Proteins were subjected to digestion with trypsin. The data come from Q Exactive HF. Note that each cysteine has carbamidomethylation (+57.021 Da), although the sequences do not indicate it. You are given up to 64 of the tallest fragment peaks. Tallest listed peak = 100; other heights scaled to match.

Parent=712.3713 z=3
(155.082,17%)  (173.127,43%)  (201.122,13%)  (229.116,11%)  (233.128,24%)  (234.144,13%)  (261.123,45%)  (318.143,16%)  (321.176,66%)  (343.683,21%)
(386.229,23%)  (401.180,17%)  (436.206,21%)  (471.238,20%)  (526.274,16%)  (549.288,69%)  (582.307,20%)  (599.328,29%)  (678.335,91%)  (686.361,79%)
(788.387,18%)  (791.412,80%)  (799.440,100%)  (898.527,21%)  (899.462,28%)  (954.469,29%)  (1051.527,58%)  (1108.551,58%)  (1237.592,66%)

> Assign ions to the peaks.
234.144 -> y2 +SK, 321.176 -> y3 +S, 436.206 -> y4 +D, 549.288 -> y5 +L, 678.335 -> y6 +E, 791.412 -> y7 +I, 954.469 -> y8 +Y, 1051.527 -> y9 +P, 526.274 -> y9 2+, 1108.551 -> y10 +G, 1237.592 -> y11 +E, 201.122 -> b2 +SI, 686.361 -> b6, 343.683 -> b6 2+, 799.440 -> b7 +L, 898.527 -> b8 +V, 582.307 -> b11-H2O 2+, 899.462 -> b16-NH3 2+, 173.127 -> a2, 155.082 -> int GP, 229.116 -> int VE, 233.128 -> int PY-CO, 261.123 -> int PY, 318.143 -> int GPY

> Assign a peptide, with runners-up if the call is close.
SIKGWNLVEGPYIELDSSK (0.99)

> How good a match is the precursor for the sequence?
The calculated m/z comes out at 712.3722, for an error of -1.2 ppm.

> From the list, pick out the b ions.
b2, b6, b7 and b8.

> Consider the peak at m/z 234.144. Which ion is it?
What appears at m/z 234.144 is y2, namely the last 2 residues (SK), charge 1+.

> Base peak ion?
The annotation at m/z 799.440 is b7, which stands for the first 7 residues (SIKGWNL), charge 1+.